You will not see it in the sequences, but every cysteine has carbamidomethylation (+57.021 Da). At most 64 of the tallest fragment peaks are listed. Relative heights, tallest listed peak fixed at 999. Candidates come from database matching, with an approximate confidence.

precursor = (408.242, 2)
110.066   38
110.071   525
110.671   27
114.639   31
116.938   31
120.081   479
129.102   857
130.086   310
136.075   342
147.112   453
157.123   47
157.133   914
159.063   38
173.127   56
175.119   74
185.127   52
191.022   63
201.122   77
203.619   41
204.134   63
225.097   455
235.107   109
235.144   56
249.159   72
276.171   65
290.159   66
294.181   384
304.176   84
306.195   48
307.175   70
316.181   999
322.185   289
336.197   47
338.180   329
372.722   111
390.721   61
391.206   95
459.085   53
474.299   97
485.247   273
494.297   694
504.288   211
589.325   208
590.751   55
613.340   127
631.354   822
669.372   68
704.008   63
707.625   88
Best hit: AIHSIFK
Reliability: almost certain, 98%
Formula: C39H62N10O9
Monoisotopic mass: 814.4701 Da
Intensity explained: 83%
Protein's organism: Homo sapiens
Precursor neutral mass: 814.469 Da
Residues the ladder does not order: S4-I5
Interpreted peaks:
y1: 147.112
y2: 294.181
y4: 494.297
y5: 631.354
y5^2+: 316.181
y6^2+: 372.722
b2: 185.127
b3: 322.185
b6: 669.372
y1-H2O: 129.102
y1-NH3: 130.086
y2-H2O: 276.171
y5-H2O: 613.340
y5-H2O^2+: 307.175
b3-H2O: 304.176
b4-H2O: 391.206
b5-H2O: 504.288
a2: 157.133
int SI-CO: 173.127
int SI: 201.122
int HS: 225.097
int IHS: 338.180
int HSIF: 485.247
imm(H): 110.071
imm(F): 120.081

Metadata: Species: Homo sapiens. Proteolysis was carried out with trypsin. The technique used to fragment the peptides was HCD.